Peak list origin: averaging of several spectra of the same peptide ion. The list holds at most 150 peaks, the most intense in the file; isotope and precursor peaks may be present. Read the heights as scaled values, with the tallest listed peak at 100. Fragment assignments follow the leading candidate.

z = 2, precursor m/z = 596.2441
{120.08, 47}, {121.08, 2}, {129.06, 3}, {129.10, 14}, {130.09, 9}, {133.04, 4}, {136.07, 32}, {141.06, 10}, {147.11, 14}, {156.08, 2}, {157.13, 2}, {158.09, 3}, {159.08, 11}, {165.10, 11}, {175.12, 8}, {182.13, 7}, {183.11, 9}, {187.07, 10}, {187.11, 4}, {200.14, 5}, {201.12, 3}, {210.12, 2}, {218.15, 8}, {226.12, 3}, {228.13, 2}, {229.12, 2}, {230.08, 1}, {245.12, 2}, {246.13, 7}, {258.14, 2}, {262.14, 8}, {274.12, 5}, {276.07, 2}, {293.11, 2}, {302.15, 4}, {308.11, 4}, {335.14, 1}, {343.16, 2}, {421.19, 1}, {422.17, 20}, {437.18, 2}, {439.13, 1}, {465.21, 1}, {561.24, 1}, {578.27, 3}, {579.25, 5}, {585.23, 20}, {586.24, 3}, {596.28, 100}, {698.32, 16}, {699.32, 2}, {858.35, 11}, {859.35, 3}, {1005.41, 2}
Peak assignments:
imm. F	120.08
imm. Y	136.07
y4	585.23
y3	422.17
y5	698.32
y1-H2O	129.10
y1	147.11
a2	159.08
y6	858.35
b2	187.07
y1-NH3	130.09
y2	262.14
internal-C(cam)L-CO	246.13
internal-C(cam)L	274.12
imm. C(cam)	133.04
internal-FC(cam)	308.11
y6 M+1	859.35
y4 M+1	586.24
internal-C(cam)D	276.07
imm. F M+1	121.08
y7	1005.41
y5 M+1	699.32
internal-C(cam)LY	437.18
internal-FC(cam)L	421.19
internal-YC(cam)D	439.13
Peptide: GEFC(cam)LYC(cam)DK (confidence 0.99)
PTMs: carbamidomethylation on C4 and carbamidomethylation on C7
Elemental formula: C51H74N12O17S2
Explained intensity: 55%
Cleavages seen: 7 of 8
Protein: Interleukin-37 (IL37, Q9NZH6)
Species: Homo sapiens

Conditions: Taxonomy: Homo sapiens. Fragmentation by HCD.